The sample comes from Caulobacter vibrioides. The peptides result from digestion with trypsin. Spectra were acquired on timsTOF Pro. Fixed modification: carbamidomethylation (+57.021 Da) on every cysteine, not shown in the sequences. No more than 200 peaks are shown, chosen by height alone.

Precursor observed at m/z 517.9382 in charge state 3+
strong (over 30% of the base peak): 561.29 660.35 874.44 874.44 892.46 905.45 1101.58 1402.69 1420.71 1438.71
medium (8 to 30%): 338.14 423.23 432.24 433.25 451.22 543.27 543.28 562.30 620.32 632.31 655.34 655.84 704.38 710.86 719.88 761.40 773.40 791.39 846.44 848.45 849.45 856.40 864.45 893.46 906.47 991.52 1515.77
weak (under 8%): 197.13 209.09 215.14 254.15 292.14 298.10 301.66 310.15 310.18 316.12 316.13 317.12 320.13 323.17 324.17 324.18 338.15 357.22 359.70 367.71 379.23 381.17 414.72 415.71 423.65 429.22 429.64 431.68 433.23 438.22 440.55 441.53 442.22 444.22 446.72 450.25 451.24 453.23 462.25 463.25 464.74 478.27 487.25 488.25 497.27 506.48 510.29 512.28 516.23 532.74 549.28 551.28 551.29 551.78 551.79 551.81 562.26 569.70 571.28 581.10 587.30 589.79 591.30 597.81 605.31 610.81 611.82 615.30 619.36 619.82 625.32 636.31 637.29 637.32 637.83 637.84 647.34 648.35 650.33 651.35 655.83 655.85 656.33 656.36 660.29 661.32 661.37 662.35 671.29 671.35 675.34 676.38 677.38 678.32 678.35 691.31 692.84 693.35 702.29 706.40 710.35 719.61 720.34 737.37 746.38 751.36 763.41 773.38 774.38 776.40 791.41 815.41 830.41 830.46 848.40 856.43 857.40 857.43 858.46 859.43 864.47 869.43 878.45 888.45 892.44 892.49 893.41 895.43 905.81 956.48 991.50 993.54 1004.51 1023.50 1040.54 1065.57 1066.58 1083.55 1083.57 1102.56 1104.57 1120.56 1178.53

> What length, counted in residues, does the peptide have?
15 residues.

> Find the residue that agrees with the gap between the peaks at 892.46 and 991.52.
The difference is 99.06, which corresponds to valine (V), residue mass 99.07.

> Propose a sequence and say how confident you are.
LEAHPVGSTVEGEVK
Estimated confidence: confident, 99%
Competing matches: none found

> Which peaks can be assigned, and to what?
internal-PV at 197.13 | a2 at 215.14 | b6^2+ at 324.18 | y3-18 at 357.22 | y8-18^2+ at 415.71 | a4 at 423.23 | y4 at 432.24 | y4 iso1 at 433.25 | y9-18^2+ at 444.22 | b9^2+ at 446.72 | b4 at 451.22 | y9^2+ at 453.23 | y5-18 at 543.28 | y11^2+ at 551.29 | y11^2+ iso1 at 551.78 | y5 at 561.29 | y12-18^2+ at 610.81 | a6 at 619.36 | y12^2+ at 619.82 | b6 at 647.34 | y13^2+ at 655.34 | y13^2+ iso1 at 655.84 | y6 at 660.35 | b7 at 704.38 | y14-18^2+ at 710.86 | y7 at 761.40 | a8 at 763.41 | b8-18 at 773.40 | precursor^2+ at 776.40 | b8 at 791.41 | y8-18 at 830.41 | y8 at 848.45 | y8 iso1 at 849.45 | b9-18 at 874.44 | b9 at 892.46 | b9 iso1 at 893.46 | y9 at 905.45 | b10 at 991.52 | y10 at 1004.51 | y11-18 at 1083.57 | y11 at 1101.58 | b11-18 at 1102.56 | b11 at 1120.56 | y14-18 at 1420.71 | y14 at 1438.71

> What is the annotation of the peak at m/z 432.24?
At m/z 432.24: y4, corresponding to the last 4 residues (GEVK), charge 1+.

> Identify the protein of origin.
30S ribosomal protein S1 (CA606_16310, A0A290MP59), residues 368 to 382; number of other genes with the same peptide: 1.

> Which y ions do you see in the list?
y4, y5, y6, y7, y8, y9, y10, y11, y12, y13 and y14.